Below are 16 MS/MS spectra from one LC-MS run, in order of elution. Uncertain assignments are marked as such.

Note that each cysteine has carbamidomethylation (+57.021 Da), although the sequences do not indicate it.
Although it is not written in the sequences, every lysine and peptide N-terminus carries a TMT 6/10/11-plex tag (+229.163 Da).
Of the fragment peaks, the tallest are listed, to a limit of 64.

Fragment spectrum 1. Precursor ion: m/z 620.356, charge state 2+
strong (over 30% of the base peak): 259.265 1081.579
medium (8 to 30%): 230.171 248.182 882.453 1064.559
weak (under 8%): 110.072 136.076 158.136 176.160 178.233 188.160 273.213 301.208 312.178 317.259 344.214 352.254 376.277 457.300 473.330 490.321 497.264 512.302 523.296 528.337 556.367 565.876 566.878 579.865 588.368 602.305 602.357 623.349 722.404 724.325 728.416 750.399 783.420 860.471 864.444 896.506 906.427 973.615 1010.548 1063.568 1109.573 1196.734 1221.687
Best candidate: NLAAEGGK, carrying a sodium ion in place of a proton (+21.982 Da) at an undetermined site
Certainty: 40%
Ion assignments: 376.277 -> y1; 490.321 -> y3; 783.420 -> y6; 896.506 -> y7; 344.214 -> b1; 457.300 -> b2; 528.337 -> b3; 750.399 -> b5; 864.444 -> b7; 722.404 -> a5; 230.171 -> tag ion

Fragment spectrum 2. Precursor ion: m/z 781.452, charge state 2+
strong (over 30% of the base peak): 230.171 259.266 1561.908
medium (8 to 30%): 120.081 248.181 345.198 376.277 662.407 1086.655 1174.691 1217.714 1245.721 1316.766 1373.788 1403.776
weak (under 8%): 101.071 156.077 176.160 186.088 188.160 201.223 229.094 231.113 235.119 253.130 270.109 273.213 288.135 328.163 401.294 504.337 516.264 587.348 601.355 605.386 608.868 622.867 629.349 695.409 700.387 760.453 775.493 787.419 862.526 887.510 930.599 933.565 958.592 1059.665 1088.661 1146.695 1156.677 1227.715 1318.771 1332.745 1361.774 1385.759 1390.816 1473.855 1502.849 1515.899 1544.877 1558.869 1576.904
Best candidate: N[+0.9840]GNIASLGTQK
Certainty: 99%
Molecular formula: C61[13C]8H118N16[15N]2O22
Share of listed intensity explained: 35%
Order not shown by the fragments: G2-N3
Ion assignments: 376.277 -> y1; 504.337 -> y2; 605.386 -> y3; 662.407 -> y4; 775.493 -> y5; 862.526 -> y6; 933.565 -> y7; 1217.714 -> y10; 345.198 -> b1; 516.264 -> b3; 629.349 -> b4; 700.387 -> b5; 787.419 -> b6; 601.355 -> a4; 1561.908 -> precursor; 101.071 -> imm(Q); 230.171 -> tag ion

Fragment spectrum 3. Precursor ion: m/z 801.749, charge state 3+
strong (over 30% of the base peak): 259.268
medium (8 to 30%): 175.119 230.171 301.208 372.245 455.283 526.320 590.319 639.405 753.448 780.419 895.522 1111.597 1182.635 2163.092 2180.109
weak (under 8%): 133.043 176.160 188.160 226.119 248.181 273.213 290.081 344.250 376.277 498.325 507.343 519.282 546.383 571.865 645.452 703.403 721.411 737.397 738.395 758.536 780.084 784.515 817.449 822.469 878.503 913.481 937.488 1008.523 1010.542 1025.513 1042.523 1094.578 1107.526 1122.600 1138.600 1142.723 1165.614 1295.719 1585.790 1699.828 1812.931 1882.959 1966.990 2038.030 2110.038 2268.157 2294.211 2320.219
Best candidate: AAM[+15.9949]ALNCEIATDTKFDR with an M+2 precursor
Certainty: 99%
Molecular formula: C96[13C]8H171N25[15N]2O33S2
Share of listed intensity explained: 47%
Order not shown by the fragments: C7-E8, T13-D16
Ion assignments: 175.119 -> y1; 895.522 -> y5; 1010.542 -> y6; 1111.597 -> y7; 1182.635 -> y8; 1295.719 -> y9; 1882.959 -> y14; 301.208 -> b1; 372.245 -> b2; 519.282 -> b3; 590.319 -> b4; 703.403 -> b5; 817.449 -> b6; 878.503 -> y5-17; 1094.578 -> y7-17; 1165.614 -> y8-17; 455.283 -> b3-64; 526.320 -> b4-64; 639.405 -> b5-64; 753.448 -> b6-64; 913.481 -> b7-64; 1042.523 -> b8-64; 273.213 -> a1; 344.250 -> a2; 721.411 -> int. DTKF; 133.043 -> imm(C(cam)); 230.171 -> tag ion

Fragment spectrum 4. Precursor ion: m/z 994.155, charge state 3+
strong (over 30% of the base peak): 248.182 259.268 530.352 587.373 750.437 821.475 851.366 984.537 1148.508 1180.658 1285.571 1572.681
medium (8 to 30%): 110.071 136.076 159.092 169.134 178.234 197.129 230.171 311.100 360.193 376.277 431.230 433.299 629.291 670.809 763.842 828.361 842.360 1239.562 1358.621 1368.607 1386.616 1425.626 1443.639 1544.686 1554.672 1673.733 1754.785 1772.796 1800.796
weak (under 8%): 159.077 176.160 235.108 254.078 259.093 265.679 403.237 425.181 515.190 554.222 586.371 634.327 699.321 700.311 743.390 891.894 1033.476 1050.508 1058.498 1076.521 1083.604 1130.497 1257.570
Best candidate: SN[-17.0265]SGWTSTDHTGEEVPVYAYGPGK
Certainty: 60%
Ion assignments: 376.277 -> y1; 433.299 -> y2; 530.352 -> y3; 265.679 -> y3(2+); 587.373 -> y4; 750.437 -> y5; 821.475 -> y6; 984.537 -> y7; 1083.604 -> y8; 1180.658 -> y9; 1033.476 -> b8; 1148.508 -> b9; 1285.571 -> b10; 1386.616 -> b11; 1443.639 -> b12; 1572.681 -> b13; 851.366 -> b14(2+); 1800.796 -> b15; 1130.497 -> b9-18; 1368.607 -> b11-18; 1425.626 -> b12-18; 1554.672 -> b13-18; 842.360 -> b14-18(2+); 891.894 -> b15-18(2+); 1257.570 -> a10; 1358.621 -> a11; 1544.686 -> a13; 1772.796 -> a15; 159.077 -> int. TG; 169.134 -> int. VP-28; 197.129 -> int. VP; 235.108 -> int. YA; 259.093 -> int. EE; 360.193 -> int. PVY; 425.181 -> int. HTGE; 431.230 -> int. PVYA; 110.071 -> imm(H); 136.076 -> imm(Y); 159.092 -> imm(W); 230.171 -> tag ion

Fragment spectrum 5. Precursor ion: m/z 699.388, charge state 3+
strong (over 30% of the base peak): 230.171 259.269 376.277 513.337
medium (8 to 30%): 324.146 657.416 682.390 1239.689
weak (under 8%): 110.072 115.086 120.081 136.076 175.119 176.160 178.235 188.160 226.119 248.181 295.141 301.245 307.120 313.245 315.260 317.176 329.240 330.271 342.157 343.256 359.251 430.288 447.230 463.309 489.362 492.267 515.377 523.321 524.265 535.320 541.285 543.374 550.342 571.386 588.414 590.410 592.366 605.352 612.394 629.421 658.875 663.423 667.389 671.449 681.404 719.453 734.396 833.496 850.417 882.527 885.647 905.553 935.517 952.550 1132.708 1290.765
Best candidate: ISINPQSYENETLK with an M+2 precursor
Certainty: 99%
Molecular formula: C87[13C]8H154N20[15N]2O30
Share of listed intensity explained: 41%
Order not shown by the fragments: P5-Q6, S7-E9
Ion assignments: 376.277 -> y1; 489.362 -> y2; 590.410 -> y3; 719.453 -> y4; 833.496 -> y5; 343.256 -> b1; 430.288 -> b2; 543.374 -> b3; 657.416 -> b4; 882.527 -> b6; 359.251 -> y1-17; 315.260 -> a1; 515.377 -> a3; 629.421 -> a4; 136.076 -> imm(Y); 230.171 -> tag ion

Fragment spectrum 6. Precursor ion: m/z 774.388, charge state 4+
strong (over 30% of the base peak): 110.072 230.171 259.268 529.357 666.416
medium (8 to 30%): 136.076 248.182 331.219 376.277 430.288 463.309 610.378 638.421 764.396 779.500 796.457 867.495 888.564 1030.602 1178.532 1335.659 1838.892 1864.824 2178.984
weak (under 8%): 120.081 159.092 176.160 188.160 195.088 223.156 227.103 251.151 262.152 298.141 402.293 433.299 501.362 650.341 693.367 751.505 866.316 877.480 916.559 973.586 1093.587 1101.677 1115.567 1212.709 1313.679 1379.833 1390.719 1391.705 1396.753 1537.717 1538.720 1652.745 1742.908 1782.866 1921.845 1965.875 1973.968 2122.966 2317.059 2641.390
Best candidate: TVVHLHGGVTPDDSDGYPEAWFSK and a sodium ion in place of a proton (+21.982 Da), position not fixed by the fragments
Certainty: 90%
Ion assignments: 376.277 -> y1; 463.309 -> y2; 610.378 -> y3; 796.457 -> y4; 867.495 -> y5; 1093.587 -> y7; 1313.679 -> y9; 1537.717 -> y11; 1652.745 -> y12; 1864.824 -> y14; 1965.875 -> y15; 2178.984 -> y18; 331.219 -> b1; 430.288 -> b2; 529.357 -> b3; 666.416 -> b4; 779.500 -> b5; 916.559 -> b6; 973.586 -> b7; 1030.602 -> b8; 1838.892 -> b16; 223.156 -> y2-18(2+); 1212.709 -> b10-18; 402.293 -> a2; 501.362 -> a3; 638.421 -> a4; 751.505 -> a5; 888.564 -> a6; 195.088 -> int. HG; 227.103 -> int. PE; 251.151 -> int. HL; 298.141 -> int. PEA; 110.072 -> imm(H); 120.081 -> imm(F); 136.076 -> imm(Y); 159.092 -> imm(W); 230.171 -> tag ion; 1538.720 -> y11 isotope

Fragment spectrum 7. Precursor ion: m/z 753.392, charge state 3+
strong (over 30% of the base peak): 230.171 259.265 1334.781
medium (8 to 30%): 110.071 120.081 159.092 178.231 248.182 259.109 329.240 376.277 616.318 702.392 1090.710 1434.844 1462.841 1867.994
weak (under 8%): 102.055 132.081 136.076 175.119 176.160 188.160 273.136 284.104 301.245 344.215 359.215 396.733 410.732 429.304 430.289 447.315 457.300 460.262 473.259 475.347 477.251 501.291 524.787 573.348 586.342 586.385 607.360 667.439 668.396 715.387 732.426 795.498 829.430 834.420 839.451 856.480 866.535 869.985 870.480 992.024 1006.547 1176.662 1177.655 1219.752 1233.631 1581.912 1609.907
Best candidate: VTVGFKEDQFEENWA with an M+1 precursor
Certainty: 95%
Molecular formula: C98[13C]8H155N21[15N]2O31
Share of listed intensity explained: 41%
Order not shown by the fragments: V3-G4, F5-K6, N13-A15
Ion assignments: 329.240 -> b1; 430.289 -> b2; 586.385 -> b4; 1090.710 -> b6; 1219.752 -> b7; 1334.781 -> b8; 1462.841 -> b9; 1609.907 -> b10; 869.985 -> b11(2+); 1867.994 -> b12; 301.245 -> a1; 1434.844 -> a9; 1581.912 -> a10; 102.055 -> imm(E); 120.081 -> imm(F); 159.092 -> imm(W); 230.171 -> tag ion; 870.480 -> b11(2+) isotope

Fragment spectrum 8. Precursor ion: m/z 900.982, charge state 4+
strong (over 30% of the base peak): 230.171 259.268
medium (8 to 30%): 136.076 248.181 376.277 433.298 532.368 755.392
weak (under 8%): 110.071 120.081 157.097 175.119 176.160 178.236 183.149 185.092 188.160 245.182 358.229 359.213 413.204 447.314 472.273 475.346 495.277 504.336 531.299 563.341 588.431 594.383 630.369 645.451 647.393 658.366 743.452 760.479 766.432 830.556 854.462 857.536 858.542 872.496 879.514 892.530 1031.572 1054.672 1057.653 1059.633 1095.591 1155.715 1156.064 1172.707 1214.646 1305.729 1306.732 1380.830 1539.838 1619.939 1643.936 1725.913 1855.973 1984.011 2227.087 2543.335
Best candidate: QNPGEVCPAKWEEGGETLTPSLDLVGK with an M+2 precursor
Certainty: 99%
Molecular formula: C150[13C]12H259N36[15N]3O50S
Share of listed intensity explained: 38%
Order not shown by the fragments: P3-E5, C7-K10, G14-E16, T17-T19, P20-L22
Ion assignments: 376.277 -> y1; 433.298 -> y2; 532.368 -> y3; 645.451 -> y4; 760.479 -> y5; 1057.653 -> y8; 358.229 -> b1; 472.273 -> b2; 755.392 -> b5; 854.462 -> b6; 1539.838 -> b10; 1725.913 -> b11; 1984.011 -> b13; 2227.087 -> b16; 743.452 -> y5-17; 1156.064 -> b17-17(2+); 413.204 -> int. PSLD; 230.171 -> tag ion

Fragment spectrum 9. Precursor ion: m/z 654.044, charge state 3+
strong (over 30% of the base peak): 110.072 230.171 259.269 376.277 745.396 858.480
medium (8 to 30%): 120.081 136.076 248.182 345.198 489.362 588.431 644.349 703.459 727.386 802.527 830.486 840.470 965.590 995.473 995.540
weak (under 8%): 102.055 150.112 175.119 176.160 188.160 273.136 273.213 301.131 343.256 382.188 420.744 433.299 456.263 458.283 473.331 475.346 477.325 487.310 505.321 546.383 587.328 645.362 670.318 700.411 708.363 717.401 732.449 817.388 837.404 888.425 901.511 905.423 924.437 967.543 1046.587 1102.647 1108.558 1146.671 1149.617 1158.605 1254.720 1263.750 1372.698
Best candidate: N[+0.9840]LGETIHYVDVLK
Certainty: 98%
Molecular formula: C84[13C]8H148N18[15N]2O26
Share of listed intensity explained: 63%
Order not shown by the fragments: G3-E4
Ion assignments: 376.277 -> y1; 489.362 -> y2; 588.431 -> y3; 703.459 -> y4; 802.527 -> y5; 965.590 -> y6; 1102.647 -> y7; 345.198 -> b1; 458.283 -> b2; 644.349 -> b4; 745.396 -> b5; 858.480 -> b6; 995.540 -> b7; 1158.605 -> b8; 1372.698 -> b10; 727.386 -> b5-18; 840.470 -> b6-18; 487.310 -> a3; 717.401 -> a5; 830.486 -> a6; 967.543 -> a7; 273.136 -> int. HY-28; 301.131 -> int. HY; 102.055 -> imm(E); 110.072 -> imm(H); 136.076 -> imm(Y); 230.171 -> tag ion

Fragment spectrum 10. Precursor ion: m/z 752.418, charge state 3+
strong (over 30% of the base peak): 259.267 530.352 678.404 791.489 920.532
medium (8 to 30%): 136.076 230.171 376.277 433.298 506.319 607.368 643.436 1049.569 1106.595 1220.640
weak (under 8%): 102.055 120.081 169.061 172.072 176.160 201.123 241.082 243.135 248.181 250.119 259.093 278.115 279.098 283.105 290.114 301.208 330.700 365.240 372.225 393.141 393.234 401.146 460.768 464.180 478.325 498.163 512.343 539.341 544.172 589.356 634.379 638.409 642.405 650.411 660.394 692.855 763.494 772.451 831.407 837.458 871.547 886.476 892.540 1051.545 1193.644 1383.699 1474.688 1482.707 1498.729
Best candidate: YLTALEEGNYDIIPGK with an M+1 precursor
Certainty: 99%
Molecular formula: C98[13C]8H166N20[15N]2O31
Share of listed intensity explained: 82%
Order not shown by the fragments: none
Ion assignments: 376.277 -> y1; 433.298 -> y2; 530.352 -> y3; 643.436 -> y4; 871.547 -> y6; 393.234 -> b1; 506.319 -> b2; 607.368 -> b3; 678.404 -> b4; 791.489 -> b5; 920.532 -> b6; 1049.569 -> b7; 1106.595 -> b8; 1220.640 -> b9; 1383.699 -> b10; 1498.729 -> b11; 512.343 -> y3-18; 589.356 -> b3-18; 660.394 -> b4-18; 365.240 -> a1; 478.325 -> a2; 650.411 -> a4; 763.494 -> a5; 892.540 -> a6; 172.072 -> int. GN; 241.082 -> int. EE-18; 243.135 -> int. LE; 250.119 -> int. NY-28; 259.093 -> int. EE; 278.115 -> int. NY; 279.098 -> int. YD; 393.141 -> int. NYD; 464.180 -> int. EGNY; 102.055 -> imm(E); 136.076 -> imm(Y); 230.171 -> tag ion

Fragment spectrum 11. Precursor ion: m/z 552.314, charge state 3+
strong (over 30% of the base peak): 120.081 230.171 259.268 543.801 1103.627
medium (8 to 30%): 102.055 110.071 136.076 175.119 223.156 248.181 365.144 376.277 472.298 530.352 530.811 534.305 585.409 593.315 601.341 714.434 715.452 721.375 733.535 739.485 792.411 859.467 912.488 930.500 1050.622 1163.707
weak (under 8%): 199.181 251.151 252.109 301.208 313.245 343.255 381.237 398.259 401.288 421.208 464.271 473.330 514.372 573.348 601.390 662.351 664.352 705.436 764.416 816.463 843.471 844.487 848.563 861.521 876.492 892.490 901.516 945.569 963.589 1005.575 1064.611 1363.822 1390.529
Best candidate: AYEAGAFEAILLR with an M+2 precursor
Certainty: 99%
Molecular formula: C74[13C]4H122N17[15N]O21
Share of listed intensity explained: 28%
Order not shown by the fragments: F7-E8
Ion assignments: 175.119 -> y1; 401.288 -> y3; 514.372 -> y4; 585.409 -> y5; 861.521 -> y7; 530.811 -> y10(2+); 301.208 -> b1; 464.271 -> b2; 593.315 -> b3; 664.352 -> b4; 721.375 -> b5; 792.411 -> b6; 844.487 -> y7-17; 764.416 -> a6; 102.055 -> imm(E); 120.081 -> imm(F); 136.076 -> imm(Y); 230.171 -> tag ion

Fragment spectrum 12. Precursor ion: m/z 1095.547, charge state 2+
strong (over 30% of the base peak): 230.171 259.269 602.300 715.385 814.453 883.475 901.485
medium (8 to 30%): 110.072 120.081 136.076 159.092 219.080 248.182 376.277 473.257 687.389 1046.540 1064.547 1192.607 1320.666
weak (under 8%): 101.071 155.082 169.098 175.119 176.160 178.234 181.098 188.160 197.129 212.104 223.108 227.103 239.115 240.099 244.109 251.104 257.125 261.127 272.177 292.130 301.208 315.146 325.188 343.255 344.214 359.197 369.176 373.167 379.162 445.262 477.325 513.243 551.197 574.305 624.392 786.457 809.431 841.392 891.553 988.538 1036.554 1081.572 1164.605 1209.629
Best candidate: NEELVSYQQLM[+15.9949]AGWIY with an M+1 precursor
Certainty: 85%
Lower-ranked matches: NEELVSYQQLMAGW[+15.9949]IY with an M+1 precursor (prob. 10%)
Molecular formula: C97[13C]4H150N21[15N]O30S
Share of listed intensity explained: 66%
Order not shown by the fragments: L10-Y16
Ion assignments for the first candidate: 344.214 -> b1; 473.257 -> b2; 602.300 -> b3; 715.385 -> b4; 814.453 -> b5; 901.485 -> b6; 1064.547 -> b7; 1192.607 -> b8; 1320.666 -> b9; 883.475 -> b6-18; 1046.540 -> b7-18; 445.262 -> a2; 574.305 -> a3; 687.389 -> a4; 786.457 -> a5; 1036.554 -> a7; 219.080 -> int. M[+15.9949]A; 223.108 -> int. SY-28; 244.109 -> int. GW; 251.104 -> int. SY; 257.125 -> int. QQ; 261.127 -> int. LM[+15.9949]; 292.130 -> int. YQ; 315.146 -> int. AGW; 379.162 -> int. SYQ; 101.071 -> imm(Q); 136.076 -> imm(Y); 159.092 -> imm(W); 230.171 -> tag ion

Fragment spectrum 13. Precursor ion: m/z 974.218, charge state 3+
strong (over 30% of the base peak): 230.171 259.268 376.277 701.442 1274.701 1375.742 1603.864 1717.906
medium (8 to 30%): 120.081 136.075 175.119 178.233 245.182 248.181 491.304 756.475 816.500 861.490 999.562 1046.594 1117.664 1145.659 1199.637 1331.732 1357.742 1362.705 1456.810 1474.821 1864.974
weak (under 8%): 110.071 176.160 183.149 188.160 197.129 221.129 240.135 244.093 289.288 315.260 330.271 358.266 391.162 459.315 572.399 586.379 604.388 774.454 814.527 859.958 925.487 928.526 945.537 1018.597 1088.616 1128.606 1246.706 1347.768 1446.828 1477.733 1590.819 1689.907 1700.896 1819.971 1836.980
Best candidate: GGKDETVETVENFLQIPIDK with an M+1 precursor
Certainty: 98%
Molecular formula: C122[13C]12H218N27[15N]3O41
Share of listed intensity explained: 60%
Order not shown by the fragments: G1-D4, L14-Q15
Ion assignments: 376.277 -> y1; 491.304 -> y2; 604.388 -> y3; 701.442 -> y4; 814.527 -> y5; 816.500 -> b4; 945.537 -> b5; 1046.594 -> b6; 1145.659 -> b7; 1274.701 -> b8; 1375.742 -> b9; 1474.821 -> b10; 1603.864 -> b11; 1717.906 -> b12; 1864.974 -> b13; 358.266 -> y1-18; 586.379 -> y3-18; 1357.742 -> b9-18; 1456.810 -> b10-18; 1018.597 -> a6; 1117.664 -> a7; 1246.706 -> a8; 1446.828 -> a10; 1689.907 -> a12; 1836.980 -> a13; 244.093 -> int. EN; 391.162 -> int. ENF; 120.081 -> imm(F); 230.171 -> tag ion

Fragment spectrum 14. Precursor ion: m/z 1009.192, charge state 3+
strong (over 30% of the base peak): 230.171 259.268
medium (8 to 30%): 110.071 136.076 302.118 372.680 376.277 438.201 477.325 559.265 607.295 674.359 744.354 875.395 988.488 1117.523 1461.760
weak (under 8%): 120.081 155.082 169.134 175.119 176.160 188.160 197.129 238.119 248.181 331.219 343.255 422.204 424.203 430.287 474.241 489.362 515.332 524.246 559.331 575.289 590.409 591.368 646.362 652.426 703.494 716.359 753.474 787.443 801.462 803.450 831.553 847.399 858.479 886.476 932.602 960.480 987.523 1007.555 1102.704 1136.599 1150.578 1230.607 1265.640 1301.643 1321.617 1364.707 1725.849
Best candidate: DFDHMLEIANN[+0.9840]TEYGLTGALLTK
Certainty: 40%
Lower-ranked matches: DFDHMLEIAN[+0.9840]NTEYGLTGALLTK (prob. 35%); DFDHMLEIANNTEYGLTGALLTK with an M+1 precursor (prob. 15%)
Ion assignments for the first candidate: 376.277 -> y1; 477.325 -> y2; 590.409 -> y3; 703.494 -> y4; 831.553 -> y6; 932.602 -> y7; 1102.704 -> y9; 607.295 -> b3; 744.354 -> b4; 372.680 -> b4(2+); 875.395 -> b5; 438.201 -> b5(2+); 988.488 -> b6; 1117.523 -> b7; 559.265 -> b7(2+); 1230.607 -> b8; 1301.643 -> b9; 716.359 -> a4; 847.399 -> a5; 960.480 -> a6; 110.071 -> imm(H); 120.081 -> imm(F); 136.076 -> imm(Y); 230.171 -> tag ion

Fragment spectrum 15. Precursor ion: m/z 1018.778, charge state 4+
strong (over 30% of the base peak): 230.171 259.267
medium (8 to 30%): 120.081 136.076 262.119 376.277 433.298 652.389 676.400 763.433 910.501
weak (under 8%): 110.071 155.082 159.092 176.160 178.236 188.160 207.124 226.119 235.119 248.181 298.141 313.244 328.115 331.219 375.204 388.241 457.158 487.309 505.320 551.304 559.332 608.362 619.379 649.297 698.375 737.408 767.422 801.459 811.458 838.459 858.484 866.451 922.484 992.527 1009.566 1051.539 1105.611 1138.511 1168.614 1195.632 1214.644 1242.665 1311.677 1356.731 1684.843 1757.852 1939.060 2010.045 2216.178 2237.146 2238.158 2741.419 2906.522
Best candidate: TGYFLLEDGNKIEFELYPEAAPGTVANFEK with a sodium ion in place of a proton (+21.982 Da); the site is not settled
Certainty: 40%
Ion assignments: 376.277 -> y1; 505.320 -> y2; 652.389 -> y3; 331.219 -> b1; 388.241 -> b2; 551.304 -> b3; 698.375 -> b4; 811.458 -> b5; 1168.614 -> b8; 1939.060 -> b13; 2237.146 -> b15; 487.309 -> y2-18; 375.204 -> y4-17(2+); 226.119 -> int. APG; 298.141 -> int. PEA; 120.081 -> imm(F); 136.076 -> imm(Y); 230.171 -> tag ion; 2238.158 -> b15 isotope

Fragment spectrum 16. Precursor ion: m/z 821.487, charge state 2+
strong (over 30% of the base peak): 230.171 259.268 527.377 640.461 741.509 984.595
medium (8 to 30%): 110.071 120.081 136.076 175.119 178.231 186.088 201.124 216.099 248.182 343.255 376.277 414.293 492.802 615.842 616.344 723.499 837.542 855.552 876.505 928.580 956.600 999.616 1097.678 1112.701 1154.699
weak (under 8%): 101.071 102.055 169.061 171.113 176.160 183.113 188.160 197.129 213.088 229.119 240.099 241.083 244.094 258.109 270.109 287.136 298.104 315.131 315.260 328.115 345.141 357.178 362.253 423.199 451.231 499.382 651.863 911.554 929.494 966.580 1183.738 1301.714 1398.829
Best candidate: LALITNELGQEVL
Certainty: 99%
Molecular formula: C71[13C]4H129N16[15N]O23
Share of listed intensity explained: 48%
Specificity: one end was not made by the enzyme
Order not shown by the fragments: Q10-L13
Ion assignments: 343.255 -> b1; 414.293 -> b2; 527.377 -> b3; 640.461 -> b4; 741.509 -> b5; 855.552 -> b6; 984.595 -> b7; 1097.678 -> b8; 1154.699 -> b9; 723.499 -> b5-18; 837.542 -> b6-18; 966.580 -> b7-18; 315.260 -> a1; 499.382 -> a3; 956.600 -> a7; 315.131 -> int. GQE; 345.141 -> int. TNE; 357.178 -> int. NEL; 101.071 -> imm(Q); 102.055 -> imm(E); 230.171 -> tag ion

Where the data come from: The biological source of the sample is Bacillus subtilis PY79. Sample details: strain: PY79; material: mature spores; extract: high pH reversed-phase peptide fraction; fraction: 4. Digestion enzyme: trypsin. MS used: Orbitrap Fusion.